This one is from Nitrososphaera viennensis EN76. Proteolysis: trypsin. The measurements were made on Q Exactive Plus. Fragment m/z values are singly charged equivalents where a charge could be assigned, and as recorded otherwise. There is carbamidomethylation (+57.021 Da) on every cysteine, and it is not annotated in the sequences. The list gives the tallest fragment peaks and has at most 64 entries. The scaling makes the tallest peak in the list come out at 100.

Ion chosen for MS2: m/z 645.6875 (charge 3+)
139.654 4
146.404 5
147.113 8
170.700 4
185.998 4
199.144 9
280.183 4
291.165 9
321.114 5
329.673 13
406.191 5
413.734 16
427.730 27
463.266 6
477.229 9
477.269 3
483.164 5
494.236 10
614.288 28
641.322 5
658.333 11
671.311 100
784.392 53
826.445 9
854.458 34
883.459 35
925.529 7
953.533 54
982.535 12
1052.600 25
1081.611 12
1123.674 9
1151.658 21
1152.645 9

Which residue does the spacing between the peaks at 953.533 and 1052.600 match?
Gap: 99.067 | Match: valine (V) | Residue mass: 99.068

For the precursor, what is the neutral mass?
In daltons, 1934.041, from (m/z − 1.00728) × 3.

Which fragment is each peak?
147.113 -> y1 +K; 291.165 -> y3 +SG; 406.191 -> y4 +D; 477.229 -> y5 +A; 614.288 -> y6 +H; 671.311 -> y7 +G; 784.392 -> y8 +L; 883.459 -> y9 +V; 982.535 -> y10 +V; 1081.611 -> y11 +V; 658.333 -> b5; 329.673 -> b5^2; 854.458 -> b7 +PV; 427.730 -> b7^2; 953.533 -> b8 +V; 477.269 -> b8^2; 1052.600 -> b9 +V; 1151.658 -> b10 +V; 925.529 -> a8; 199.144 -> int VV

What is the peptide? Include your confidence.
MELRQPVVVVLGHADSGK, 0.99